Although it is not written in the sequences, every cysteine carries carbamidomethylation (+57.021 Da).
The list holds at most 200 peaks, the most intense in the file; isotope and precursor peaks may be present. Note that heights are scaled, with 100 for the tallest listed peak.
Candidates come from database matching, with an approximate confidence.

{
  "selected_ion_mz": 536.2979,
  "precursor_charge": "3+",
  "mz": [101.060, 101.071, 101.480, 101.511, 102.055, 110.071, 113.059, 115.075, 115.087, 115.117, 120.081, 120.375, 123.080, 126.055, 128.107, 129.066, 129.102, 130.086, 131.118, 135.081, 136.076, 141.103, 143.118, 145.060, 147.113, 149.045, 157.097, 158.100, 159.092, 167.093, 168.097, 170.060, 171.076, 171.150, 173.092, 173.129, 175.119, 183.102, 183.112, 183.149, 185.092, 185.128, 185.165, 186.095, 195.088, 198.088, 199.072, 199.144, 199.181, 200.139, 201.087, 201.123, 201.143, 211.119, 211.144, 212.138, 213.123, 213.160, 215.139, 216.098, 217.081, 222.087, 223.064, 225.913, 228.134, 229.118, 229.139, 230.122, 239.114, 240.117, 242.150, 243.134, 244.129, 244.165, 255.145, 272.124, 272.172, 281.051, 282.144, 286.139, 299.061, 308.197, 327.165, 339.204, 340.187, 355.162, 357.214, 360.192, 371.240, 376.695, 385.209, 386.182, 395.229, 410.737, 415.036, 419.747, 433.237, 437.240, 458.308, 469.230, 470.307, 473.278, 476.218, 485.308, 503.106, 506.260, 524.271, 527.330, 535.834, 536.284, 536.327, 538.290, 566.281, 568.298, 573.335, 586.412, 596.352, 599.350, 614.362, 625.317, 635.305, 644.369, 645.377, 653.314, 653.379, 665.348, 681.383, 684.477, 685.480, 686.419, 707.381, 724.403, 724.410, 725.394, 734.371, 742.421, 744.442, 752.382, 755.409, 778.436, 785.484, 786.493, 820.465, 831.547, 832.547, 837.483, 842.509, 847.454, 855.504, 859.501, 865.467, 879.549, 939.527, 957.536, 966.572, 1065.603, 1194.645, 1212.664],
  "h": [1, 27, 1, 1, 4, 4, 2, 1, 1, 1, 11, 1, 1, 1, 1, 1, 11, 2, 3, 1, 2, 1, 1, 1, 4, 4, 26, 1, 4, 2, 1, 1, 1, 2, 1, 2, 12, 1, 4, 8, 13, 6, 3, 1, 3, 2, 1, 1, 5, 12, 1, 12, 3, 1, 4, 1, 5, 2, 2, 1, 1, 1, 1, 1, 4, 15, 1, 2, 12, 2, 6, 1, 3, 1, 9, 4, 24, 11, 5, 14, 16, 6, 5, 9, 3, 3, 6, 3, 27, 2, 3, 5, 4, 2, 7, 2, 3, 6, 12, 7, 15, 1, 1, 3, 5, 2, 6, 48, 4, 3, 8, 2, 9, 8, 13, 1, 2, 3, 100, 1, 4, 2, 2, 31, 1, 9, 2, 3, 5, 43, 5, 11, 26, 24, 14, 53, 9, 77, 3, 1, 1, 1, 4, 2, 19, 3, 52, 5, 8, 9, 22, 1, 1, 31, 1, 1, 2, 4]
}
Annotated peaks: 614.362 y6, 752.382 b7, 742.421 y7, 527.330 y5, 653.314 b6, 101.071 imm. Q, 371.240 y3, 157.097 a2, 724.410 y7-H2O, 725.394 y7-NH3, 272.172 y2, 865.467 b8, 229.118 int. EV, 470.307 y4, 734.371 b7-H2O, 185.092 b2, 175.119 y1, 201.123 int. EV-CO, 566.281 int. PPIEE, 255.145 y2-NH3, 665.348 int. PPIEEV, 855.504 y8, 568.298 int. PIEEV, 183.149 int. PI-CO, 469.230 int. PIEE, 524.271 b5, 242.150 int. IQ, 437.240 int. PPIE, 308.197 int. PPI, 847.454 b8-H2O, 282.144 b3, 211.144 int. PI, 1212.664 y11, 635.305 b6-H2O, 102.055 imm. E, 395.229 b4, 340.187 int. PIE, 244.129 int. SGV, 185.165 int. VI-CO, 506.260 b5-H2O, 198.088 int. QS-H2O, 596.352 y6-H2O, 681.383 int. PIEEVI, 419.747 y8-NH3++, 171.150 int. VV-CO, 230.122 int. EV isotope, 1194.645 y11-H2O, 215.139 int. IE-CO, 213.160 int. VI, 158.100 a2 isotope, 625.317 a6, 216.098 int. QS, 199.144 int. VV, 145.060 int. SG, 1065.603 y10-H2O, 186.095 b2 isotope, 243.134 int. IE
Peptide call: SPPIEEVIQSGVVPR, probability 99%
Modified residues: none; Molecular formula: C71H119N19O23; Monoisotopic mass: 1605.8726 Da; Matched intensity: 59%; Bonds covered: 13 of 14; Neutral mass: 1605.872 Da; Order not fixed by the main ion series: S1-P2

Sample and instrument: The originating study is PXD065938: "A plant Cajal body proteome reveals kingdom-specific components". The sample was taken from Nicotiana benthamiana. Recorded for this sample: material: leaf nuclear fractions and isolated Cajal bodies; extract: fluorescence-activated sorted nuclei and particles, crosslink reversed; method: label-free, Orbitrap Exploris 480, top20 HCD; pooled peak list. The proteins were cleaved with trypsin. Fragment m/z values are singly charged equivalents where a charge could be assigned, and as recorded otherwise.